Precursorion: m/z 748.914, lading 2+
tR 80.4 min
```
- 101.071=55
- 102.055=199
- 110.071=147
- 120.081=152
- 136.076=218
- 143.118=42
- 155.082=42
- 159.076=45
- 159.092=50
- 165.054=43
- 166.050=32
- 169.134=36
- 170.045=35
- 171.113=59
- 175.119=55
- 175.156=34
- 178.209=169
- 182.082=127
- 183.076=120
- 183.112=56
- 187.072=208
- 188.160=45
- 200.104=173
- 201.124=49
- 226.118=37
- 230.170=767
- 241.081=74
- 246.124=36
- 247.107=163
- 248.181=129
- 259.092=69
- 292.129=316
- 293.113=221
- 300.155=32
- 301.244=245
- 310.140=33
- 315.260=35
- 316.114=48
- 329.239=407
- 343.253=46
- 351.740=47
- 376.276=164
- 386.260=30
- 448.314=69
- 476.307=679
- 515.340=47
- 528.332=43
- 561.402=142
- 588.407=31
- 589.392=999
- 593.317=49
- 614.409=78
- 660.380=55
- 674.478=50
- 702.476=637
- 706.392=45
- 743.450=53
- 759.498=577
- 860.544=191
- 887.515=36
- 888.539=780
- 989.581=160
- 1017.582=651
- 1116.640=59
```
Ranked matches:
* [+229.1629]-VFLLGEEVAQY: very strong
Molecular formula: C68[13C]4H110N13[15N]O20
Monoisotopic mass: 1495.8125 Da
Explained intensity: 80%
Source protein: Pyruvate dehydrogenase E1 component subunit beta, mitochondrial (Pdhb, Q9D051)
Protein's organism: Mus musculus
Specificity: one end was not made by the enzyme
Order not fixed by the main ion series: V8-A9
Peaks accounted for: 101.071 Imm-Q, 102.055 Imm-E, 120.081 Imm-F, 136.076 Imm-Y, 143.118 int LG-CO, 159.076 int GE-CO, 171.113 int LG, 182.082 y1, 187.072 int GE, 200.104 int AQ, 230.170 intact tag, 241.081 int EE-H2O, 259.092 int EE, 292.129 y2-H2O, 293.113 y2-NH3, 300.155 int LGE, 301.244 a1, 310.140 y2, 316.114 int GEE, 329.239 b1, 448.314 a2, 476.307 b2, 561.402 a3, 589.392 b3, 674.478 a4, 702.476 b4, 759.498 b5, 860.544 a6, 888.539 b6, 989.581 a7, 1017.582 b7

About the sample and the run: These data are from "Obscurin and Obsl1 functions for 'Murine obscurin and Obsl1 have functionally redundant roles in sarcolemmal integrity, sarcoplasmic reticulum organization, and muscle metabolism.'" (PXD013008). The specimen is from Mus musculus. The enzyme used for digestion was trypsin. Fragmentation was carried out by HCD, with LTQ Orbitrap Elite as the instrument.